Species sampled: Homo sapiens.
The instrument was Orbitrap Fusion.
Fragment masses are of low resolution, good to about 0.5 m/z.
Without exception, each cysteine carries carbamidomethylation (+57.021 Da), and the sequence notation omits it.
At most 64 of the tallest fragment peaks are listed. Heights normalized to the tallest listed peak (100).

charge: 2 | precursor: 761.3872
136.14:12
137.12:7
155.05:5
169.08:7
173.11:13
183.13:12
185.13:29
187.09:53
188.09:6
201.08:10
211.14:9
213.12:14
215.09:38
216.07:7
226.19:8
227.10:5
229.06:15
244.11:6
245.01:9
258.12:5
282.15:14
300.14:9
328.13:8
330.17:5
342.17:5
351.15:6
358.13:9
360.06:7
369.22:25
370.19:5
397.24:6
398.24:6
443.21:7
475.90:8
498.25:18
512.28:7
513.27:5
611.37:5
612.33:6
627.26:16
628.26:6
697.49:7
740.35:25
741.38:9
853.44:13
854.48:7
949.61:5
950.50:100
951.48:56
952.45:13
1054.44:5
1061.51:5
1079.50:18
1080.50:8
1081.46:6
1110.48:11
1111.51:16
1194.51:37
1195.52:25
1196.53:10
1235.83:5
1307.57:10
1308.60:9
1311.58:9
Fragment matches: 185.13 -> y1 +R(+10.01), 369.22 -> y3 +PS, 498.25 -> y4 +E, 627.26 -> y5 +E, 740.35 -> y6 +I, 853.44 -> y7 +I, 950.50 -> y8 +P, 475.90 -> y8(2+), 1079.50 -> y9 +E, 1194.51 -> y10 +D, 1307.57 -> y11 +I, 215.09 -> b2 +DV, 328.13 -> b3 +I, 443.21 -> b4 +D, 351.15 -> y3-H2O, 1061.51 -> y9-H2O, 187.09 -> a2, 300.14 -> a3, 370.19 -> y3 iso1, 628.26 -> y5 iso1, 741.38 -> y6 iso1, 854.48 -> y7 iso1, 951.48 -> y8 iso1, 1080.50 -> y9 iso1, 1195.52 -> y10 iso1, 1308.60 -> y11 iso1
Leading candidate: DVIDEPIIEEPSR(+10.01)
Probability: 0.99
Molecular formula: C59[13C]6H106N12[15N]4O25
Precursor mass error: +0.0 ppm
Explained intensity: 64%
Protein match: Double-strand-break repair protein rad21 homolog (RAD21, O60216)
Position in protein: 438-450
Protein's organism: Homo sapiens
Precursor neutral mass: 1520.760 Da
Residues whose order the peaks leave open: D1-V2, P11-S12